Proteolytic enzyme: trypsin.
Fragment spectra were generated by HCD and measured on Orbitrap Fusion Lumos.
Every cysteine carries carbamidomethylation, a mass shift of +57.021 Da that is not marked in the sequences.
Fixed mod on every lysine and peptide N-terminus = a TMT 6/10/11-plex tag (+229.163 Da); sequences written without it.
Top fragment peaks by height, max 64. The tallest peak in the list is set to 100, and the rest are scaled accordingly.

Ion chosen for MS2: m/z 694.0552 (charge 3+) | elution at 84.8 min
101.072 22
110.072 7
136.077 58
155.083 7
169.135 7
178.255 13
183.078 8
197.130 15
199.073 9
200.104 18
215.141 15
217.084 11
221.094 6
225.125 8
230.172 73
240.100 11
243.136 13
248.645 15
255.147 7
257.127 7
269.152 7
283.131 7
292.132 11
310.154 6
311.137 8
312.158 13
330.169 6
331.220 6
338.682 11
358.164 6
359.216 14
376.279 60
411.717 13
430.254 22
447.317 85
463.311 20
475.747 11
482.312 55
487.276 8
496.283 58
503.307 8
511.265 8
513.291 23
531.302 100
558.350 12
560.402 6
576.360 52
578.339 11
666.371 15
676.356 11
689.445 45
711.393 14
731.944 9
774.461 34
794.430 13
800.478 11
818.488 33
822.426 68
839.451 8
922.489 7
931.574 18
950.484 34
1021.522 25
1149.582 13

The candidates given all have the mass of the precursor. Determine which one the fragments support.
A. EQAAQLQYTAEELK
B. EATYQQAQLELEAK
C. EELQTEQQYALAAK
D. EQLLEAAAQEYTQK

Option B: EATYQQAQLELEAK.

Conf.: 0.99
Ion assignments: y(1) at 376.279; y(2) at 447.317; y(3) at 576.360; y(4) at 689.445; y(5) at 818.488; y(6) at 931.574; b(1) at 359.216; b(2) at 430.254; b(3) at 531.302; b(5) at 822.426; b(6) at 950.484; b(7) at 1021.522; b(8) at 1149.582; y(3)-H2O at 558.350; y(5)-H2O at 800.478; b(3)-H2O at 513.291; b(4)-H2O at 676.356; a(1) at 331.220; a(3) at 503.307; a(5) at 794.430; a(6) at 922.489; int QA at 200.104; int LE-CO at 215.141; int LE-H2O at 225.125; int LE at 243.136; int QQ at 257.127; int YQ at 292.132; immonium Q at 101.072; immonium Y at 136.077; whole tag at 230.172